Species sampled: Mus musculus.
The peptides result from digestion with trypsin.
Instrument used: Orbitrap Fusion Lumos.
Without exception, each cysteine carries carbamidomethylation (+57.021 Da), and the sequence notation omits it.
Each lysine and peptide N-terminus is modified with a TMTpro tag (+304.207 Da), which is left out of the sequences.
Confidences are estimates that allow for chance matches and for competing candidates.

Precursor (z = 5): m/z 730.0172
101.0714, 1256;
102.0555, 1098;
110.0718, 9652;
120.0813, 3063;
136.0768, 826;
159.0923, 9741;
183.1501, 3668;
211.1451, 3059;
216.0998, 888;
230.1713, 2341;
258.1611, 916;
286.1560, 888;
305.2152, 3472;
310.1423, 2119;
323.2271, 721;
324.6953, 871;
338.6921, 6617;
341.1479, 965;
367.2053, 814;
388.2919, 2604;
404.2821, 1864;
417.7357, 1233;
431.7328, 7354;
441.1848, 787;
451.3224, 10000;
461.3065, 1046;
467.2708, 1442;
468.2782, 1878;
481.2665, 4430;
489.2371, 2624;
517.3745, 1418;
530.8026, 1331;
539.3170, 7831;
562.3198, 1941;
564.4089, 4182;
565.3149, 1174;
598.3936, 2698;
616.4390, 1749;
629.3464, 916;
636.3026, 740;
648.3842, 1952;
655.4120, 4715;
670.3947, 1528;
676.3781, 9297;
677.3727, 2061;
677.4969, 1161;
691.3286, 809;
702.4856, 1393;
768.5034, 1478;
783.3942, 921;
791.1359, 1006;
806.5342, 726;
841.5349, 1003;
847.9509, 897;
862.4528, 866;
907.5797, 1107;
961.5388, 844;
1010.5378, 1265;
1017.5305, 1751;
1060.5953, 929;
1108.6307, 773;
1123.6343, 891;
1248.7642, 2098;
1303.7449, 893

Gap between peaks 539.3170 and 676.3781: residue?
The match is histidine (H): gap 137.0611, residue mass 137.0589.

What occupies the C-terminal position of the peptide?
The residue is lysine (K).

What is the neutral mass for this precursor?
Multiplying (m/z − 1.00728) by 5 gives a neutral mass of 3645.050 Da.

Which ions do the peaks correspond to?
m/z 101.0714: imm. Q
m/z 102.0555: imm. E
m/z 110.0718: imm. H
m/z 136.0768: imm. Y
m/z 159.0923: imm. W
m/z 183.1501: internal PL-CO
m/z 211.1451: internal PL
m/z 216.0998: internal SQ
m/z 258.1611: internal WV-CO
m/z 286.1560: internal WV
m/z 305.2152: intact tag
m/z 310.1423: internal PPD
m/z 338.6921: b(3)²⁺
m/z 431.7328: b(4)²⁺
m/z 441.1848: internal PPDM
m/z 451.3224: y(1)
m/z 468.2782: b(1)
m/z 481.2665: b(5)²⁺
m/z 530.8026: b(6)²⁺
m/z 539.3170: b(2)
m/z 564.4089: y(2)
m/z 565.3149: b(7)-H2O²⁺
m/z 629.3464: b(8)-H2O²⁺
m/z 648.3842: a(3)
m/z 676.3781: b(3)
m/z 677.4969: y(3)
m/z 691.3286: internal PPDMHL
m/z 791.1359: y(15)³⁺
m/z 806.5342: y(4)
m/z 862.4528: b(4)
m/z 907.5797: y(5)
m/z 1060.5953: b(6)
m/z 1248.7642: y(8)

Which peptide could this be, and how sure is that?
{"YAHWVVSQPPDMHLKPLMTELLK": "firm"}

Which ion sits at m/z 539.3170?
m/z 539.3170 is b(2): the first 2 residues (YA), charge 1+.

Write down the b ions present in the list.
b1, b2, b3, b4, b5 and b6.

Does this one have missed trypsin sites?
No.

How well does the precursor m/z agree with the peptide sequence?
The mass error is +2.7 ppm, as the calculated m/z is 730.0152.